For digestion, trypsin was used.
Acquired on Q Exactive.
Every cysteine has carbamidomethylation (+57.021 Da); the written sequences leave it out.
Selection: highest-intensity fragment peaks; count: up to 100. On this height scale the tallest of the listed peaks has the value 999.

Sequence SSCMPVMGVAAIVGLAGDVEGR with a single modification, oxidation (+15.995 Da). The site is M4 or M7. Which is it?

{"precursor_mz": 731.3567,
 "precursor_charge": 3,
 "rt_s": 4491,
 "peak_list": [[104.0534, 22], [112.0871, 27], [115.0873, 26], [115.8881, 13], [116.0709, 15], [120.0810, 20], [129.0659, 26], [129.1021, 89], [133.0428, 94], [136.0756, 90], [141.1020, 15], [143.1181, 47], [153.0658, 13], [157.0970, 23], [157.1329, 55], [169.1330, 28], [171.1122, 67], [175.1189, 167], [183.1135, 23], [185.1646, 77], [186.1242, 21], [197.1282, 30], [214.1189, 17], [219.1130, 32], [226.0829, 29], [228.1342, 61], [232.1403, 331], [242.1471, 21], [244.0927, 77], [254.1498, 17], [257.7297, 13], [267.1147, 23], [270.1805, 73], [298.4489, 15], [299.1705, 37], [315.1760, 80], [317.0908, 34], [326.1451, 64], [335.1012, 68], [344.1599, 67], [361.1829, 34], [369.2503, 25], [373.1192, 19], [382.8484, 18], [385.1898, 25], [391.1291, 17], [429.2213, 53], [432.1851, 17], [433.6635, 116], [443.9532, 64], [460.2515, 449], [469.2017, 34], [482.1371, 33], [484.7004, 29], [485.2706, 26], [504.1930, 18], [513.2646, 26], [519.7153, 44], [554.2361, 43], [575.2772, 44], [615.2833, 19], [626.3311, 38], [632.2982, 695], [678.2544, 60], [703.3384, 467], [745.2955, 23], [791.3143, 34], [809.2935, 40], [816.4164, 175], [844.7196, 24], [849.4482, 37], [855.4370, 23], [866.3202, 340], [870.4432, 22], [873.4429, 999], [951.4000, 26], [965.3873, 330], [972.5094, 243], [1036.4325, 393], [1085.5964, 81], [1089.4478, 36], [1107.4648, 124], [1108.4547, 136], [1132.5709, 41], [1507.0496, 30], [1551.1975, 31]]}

Placement on M4 fits b4+ at 482.1371 and b6+ at 678.2544; placement on M7 does not. So it is M4: SSCM[Oxidation]PVMGVAAIVGLAGDVEGR.

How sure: confident, 99%
Peak annotations: 873.44 y9+ | 632.30 y6+ | 703.34 y7+ | 460.25 y4+ | 1036.43 b10+ | 866.32 b8+ | 232.14 y2+ | 965.39 b9+ | 972.51 y10+ | 816.42 y8+ | 175.12 y1+ | 1107.46 b11+ | 133.04 imm(C(cam)) | 129.10 int. GV-CO | 1085.60 y11+ | 244.09 int. AGD | 270.18 int. IVG | 335.10 b3+ | 344.16 y3-NH3+ | 171.11 int. VA | 228.13 int. GVA | 678.25 b6+ | 143.12 int. VA-CO | 575.28 y5+ | 809.29 b7+ | 299.17 int. GVAA | 1089.45 b11-H2O+ | 317.09 b3-H2O+ | 361.18 y3+ | 482.14 b4+ | 197.13 int. PV | 169.13 int. PV-CO | 112.09 imm(R-NH3) | 129.07 int. AG | 385.19 int. PVMG | 745.30 b7-CH4SO+ | 157.10 int. GV | 855.44 y9-H2O+ | 104.05 imm(M) | 504.19 int. CM[Oxidation]PV